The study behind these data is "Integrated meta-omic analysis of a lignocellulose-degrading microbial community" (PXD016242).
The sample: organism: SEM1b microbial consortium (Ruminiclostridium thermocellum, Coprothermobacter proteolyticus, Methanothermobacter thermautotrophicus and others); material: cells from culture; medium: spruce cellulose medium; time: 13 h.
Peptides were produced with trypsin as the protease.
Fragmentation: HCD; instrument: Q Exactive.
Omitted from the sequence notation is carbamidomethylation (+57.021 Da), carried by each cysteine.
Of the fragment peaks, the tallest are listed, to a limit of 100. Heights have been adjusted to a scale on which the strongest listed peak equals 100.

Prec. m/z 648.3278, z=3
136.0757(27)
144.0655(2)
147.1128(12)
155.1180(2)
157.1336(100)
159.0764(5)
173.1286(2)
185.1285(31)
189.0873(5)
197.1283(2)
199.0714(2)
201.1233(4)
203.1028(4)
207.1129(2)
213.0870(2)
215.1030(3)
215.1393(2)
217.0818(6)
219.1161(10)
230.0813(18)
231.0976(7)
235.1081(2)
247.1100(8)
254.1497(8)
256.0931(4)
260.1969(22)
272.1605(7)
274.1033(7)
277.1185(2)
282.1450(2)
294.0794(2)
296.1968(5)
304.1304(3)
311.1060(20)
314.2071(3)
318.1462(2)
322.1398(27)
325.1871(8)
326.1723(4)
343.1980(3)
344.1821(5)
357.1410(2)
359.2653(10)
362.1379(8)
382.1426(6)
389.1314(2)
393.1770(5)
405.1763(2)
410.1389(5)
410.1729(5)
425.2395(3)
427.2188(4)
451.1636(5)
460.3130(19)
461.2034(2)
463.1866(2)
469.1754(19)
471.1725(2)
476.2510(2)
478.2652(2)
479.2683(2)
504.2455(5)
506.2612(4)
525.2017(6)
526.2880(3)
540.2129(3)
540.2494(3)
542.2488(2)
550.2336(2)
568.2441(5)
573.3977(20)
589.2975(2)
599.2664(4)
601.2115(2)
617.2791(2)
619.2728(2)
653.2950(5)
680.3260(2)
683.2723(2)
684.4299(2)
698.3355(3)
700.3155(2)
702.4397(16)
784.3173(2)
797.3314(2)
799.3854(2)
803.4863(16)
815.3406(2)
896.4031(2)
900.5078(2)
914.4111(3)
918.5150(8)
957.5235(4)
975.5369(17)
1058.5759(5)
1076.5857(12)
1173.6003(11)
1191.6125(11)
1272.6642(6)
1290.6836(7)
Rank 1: AISAYM(ox)VDTGDTELTVLK 99%
Modifications: oxidation on M6
Backbone bonds with an ion: 16 of 17
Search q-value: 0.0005
From protein: Prepilin-type N-terminal cleavage/methylation domain-containing protein (Cthe_1104, A3DEF7)
Organism: Acetivibrio thermocellus
Neutral mass: 1941.962 Da
Matched peaks: 136.0757 imm(Y), 147.1128 y1, 157.1336 a2, 159.0764 SA internal, 173.1286 IS-CO internal, 185.1285 b2, 189.0873 DT-CO internal, 197.1283 LT-H2O internal, 199.0714 DT-H2O internal, 201.1233 IS internal, 203.1028 TE-CO internal, 207.1129 AY-CO internal, 213.0870 TE-H2O internal, 215.1030 VD internal, 215.1393 LT internal, 217.0818 DT internal, 219.1161 M(ox)V-CO internal, 231.0976 TE internal, 235.1081 AY internal, 247.1100 M(ox)V internal, 254.1497 b3-H2O, 256.0931 DTG-H2O internal, 260.1969 y2, 272.1605 b3, 274.1033 DTG internal, 296.1968 LTV-H2O internal, 304.1304 SAY-H2O internal, 311.1060 YM(ox) internal, 314.2071 LTV internal, 322.1398 SAY internal, 325.1871 b4-H2O, 326.1723 TEL-H2O internal, 343.1980 b4, 344.1821 TEL internal, 359.2653 y3, 362.1379 M(ox)VD internal, 382.1426 AYM(ox) internal, 389.1314 DTGD internal, 410.1729 YM(ox)V internal, 460.3130 y4, 463.1866 M(ox)VDT internal, 469.1754 SAYM(ox) internal, 478.2652 a5, 479.2683 y9-H2O++, 506.2612 b5, 525.2017 YM(ox)VD internal, 573.3977 y5, 589.2975 b6-CH4SO, 653.2950 b6, 684.4299 y6-H2O, 702.4397 y6, 803.4863 y7, 900.5078 y8-H2O, 918.5150 y8, 957.5235 y9-H2O, 975.5369 y9, 1058.5759 y10-H2O, 1076.5857 y10, 1173.6003 y11-H2O, 1191.6125 y11, 1272.6642 y12-H2O, 1290.6836 y12